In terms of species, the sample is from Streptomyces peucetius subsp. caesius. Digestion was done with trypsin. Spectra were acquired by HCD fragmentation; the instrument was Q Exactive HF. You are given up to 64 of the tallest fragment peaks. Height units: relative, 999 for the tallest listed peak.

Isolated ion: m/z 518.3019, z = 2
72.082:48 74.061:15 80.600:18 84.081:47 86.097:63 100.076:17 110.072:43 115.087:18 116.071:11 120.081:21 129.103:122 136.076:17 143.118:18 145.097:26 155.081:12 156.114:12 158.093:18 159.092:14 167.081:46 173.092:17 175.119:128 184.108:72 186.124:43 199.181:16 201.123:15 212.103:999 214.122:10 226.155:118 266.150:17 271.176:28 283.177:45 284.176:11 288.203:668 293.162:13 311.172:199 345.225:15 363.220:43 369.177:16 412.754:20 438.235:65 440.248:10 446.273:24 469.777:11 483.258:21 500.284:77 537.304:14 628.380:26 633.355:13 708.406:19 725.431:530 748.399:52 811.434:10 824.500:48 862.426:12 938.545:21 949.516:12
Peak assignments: {"72.082": "imm(V)", "84.081": "imm(K-NH3)", "86.097": "imm(L/I)", "158.093": "y1-NH3", "175.119": "y1", "184.108": "a2", "212.103": "b2", "226.155": "PK internal", "271.176": "y2-NH3", "283.177": "a3", "288.203": "y2", "293.162": "b3-H2O", "311.172": "b3", "363.220": "y6^2+", "412.754": "y7^2+", "438.235": "PKPD internal", "469.777": "y8^2+", "483.258": "y4-NH3", "500.284": "y4", "628.380": "y5", "708.406": "y6-NH3", "725.431": "y6", "748.399": "b7", "824.500": "y7", "938.545": "y8"}
Peptide: PNVPKPDLR - near certain
Chemical formula: C46H78N14O13; Calculated monoisotopic mass: 1034.5873 Da; Explained intensity: 84%; Protein's organism: Streptomyces peucetius; Neutral mass: 1034.589 Da